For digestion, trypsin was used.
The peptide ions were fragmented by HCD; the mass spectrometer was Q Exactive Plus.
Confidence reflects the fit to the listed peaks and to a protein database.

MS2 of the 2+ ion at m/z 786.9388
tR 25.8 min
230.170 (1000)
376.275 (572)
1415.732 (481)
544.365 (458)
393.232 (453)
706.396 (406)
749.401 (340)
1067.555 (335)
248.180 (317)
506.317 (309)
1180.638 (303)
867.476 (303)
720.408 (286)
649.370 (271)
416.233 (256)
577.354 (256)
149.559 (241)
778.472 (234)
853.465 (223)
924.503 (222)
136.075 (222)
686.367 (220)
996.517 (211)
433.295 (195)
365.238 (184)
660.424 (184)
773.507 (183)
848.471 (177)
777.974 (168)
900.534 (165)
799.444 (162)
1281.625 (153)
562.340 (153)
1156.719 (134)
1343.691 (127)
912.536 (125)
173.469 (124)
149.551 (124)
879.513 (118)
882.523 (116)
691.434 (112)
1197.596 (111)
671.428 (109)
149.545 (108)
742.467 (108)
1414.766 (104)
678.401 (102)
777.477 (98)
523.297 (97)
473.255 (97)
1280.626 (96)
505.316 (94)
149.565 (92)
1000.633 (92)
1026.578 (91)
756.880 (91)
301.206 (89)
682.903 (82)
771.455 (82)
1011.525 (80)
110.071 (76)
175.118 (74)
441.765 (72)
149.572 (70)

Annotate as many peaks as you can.
136.08 immonium Y, 230.17 cleaved tag, 365.24 a(1), 376.28 y(1), 393.23 b(1), 505.32 y(2), 506.32 b(2), 562.34 y(3), 577.35 b(3), 649.37 y(4), 678.40 a(4), 706.40 b(4), 720.41 y(5), 853.47 b(5), 867.48 y(6), 924.50 b(6), 996.52 y(7), 1011.53 b(7), 1067.56 y(8), 1180.64 y(9), 1197.60 b(9)

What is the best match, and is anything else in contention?
(+229.16)-YLAEFASGEK(+229.16) - near certain
Probably co-isolated: (+229.16)-ADGVNIINLGK(+229.16) [z=2] - 416.23 b(2), 433.30 y(2), 473.26 b(3), 660.42 y(4), 686.37 b(5), 773.51 y(5), 799.44 b(6), 912.54 b(7), 1000.63 y(7), 1026.58 b(8), 1156.72 y(9)